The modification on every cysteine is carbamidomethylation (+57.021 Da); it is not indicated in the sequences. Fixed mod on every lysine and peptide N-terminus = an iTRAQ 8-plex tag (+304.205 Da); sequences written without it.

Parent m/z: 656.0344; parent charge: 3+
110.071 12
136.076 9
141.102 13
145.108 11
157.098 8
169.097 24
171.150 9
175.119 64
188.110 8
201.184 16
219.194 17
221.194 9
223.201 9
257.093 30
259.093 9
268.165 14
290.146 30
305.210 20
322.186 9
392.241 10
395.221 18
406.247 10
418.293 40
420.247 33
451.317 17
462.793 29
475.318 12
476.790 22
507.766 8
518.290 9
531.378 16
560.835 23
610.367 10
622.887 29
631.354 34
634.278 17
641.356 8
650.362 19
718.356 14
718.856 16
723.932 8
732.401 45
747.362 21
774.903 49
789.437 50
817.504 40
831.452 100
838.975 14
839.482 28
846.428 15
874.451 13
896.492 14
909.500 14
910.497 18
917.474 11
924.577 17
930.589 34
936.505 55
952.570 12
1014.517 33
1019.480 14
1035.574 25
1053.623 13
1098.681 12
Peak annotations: -
Best match: no reliable match
Neutral mass: 1965.081 Da

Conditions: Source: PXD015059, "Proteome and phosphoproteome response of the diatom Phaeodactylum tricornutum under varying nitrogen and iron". Organism(s): Phaeodactylum tricornutum. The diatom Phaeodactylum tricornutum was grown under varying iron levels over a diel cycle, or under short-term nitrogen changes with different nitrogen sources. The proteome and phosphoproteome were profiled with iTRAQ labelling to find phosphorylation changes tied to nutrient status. The digestion used trypsin. Mass spectrometer used: LTQ Orbitrap Velos.